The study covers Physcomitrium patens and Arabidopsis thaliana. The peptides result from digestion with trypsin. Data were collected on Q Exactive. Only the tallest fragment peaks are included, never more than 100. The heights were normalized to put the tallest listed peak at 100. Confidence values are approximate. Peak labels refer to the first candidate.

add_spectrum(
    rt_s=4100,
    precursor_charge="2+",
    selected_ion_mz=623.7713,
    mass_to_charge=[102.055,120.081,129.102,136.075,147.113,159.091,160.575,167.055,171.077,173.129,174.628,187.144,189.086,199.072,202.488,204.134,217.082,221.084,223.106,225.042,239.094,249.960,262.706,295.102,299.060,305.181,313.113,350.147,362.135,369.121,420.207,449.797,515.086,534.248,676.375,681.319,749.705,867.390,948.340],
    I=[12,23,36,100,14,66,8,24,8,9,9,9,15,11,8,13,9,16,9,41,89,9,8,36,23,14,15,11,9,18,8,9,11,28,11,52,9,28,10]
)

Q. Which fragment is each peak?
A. 147.11 = y1; 204.13 = y2; 305.18 = y3; 420.21 = y4; 534.25 = y5; 681.32 = y6; 867.39 = y7; 217.08 = b2; 129.10 = y1-18; 199.07 = b2-18; 362.14 = b3-18; 102.06 = a1; 189.09 = a2; 350.15 = int. YW; 120.08 = immonium F; 136.08 = immonium Y; 159.09 = immonium W

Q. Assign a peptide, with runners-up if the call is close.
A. ESYWFNDTGK
Posterior probability: 0.99

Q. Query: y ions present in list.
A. y1, y2, y3, y4, y5, y6 and y7.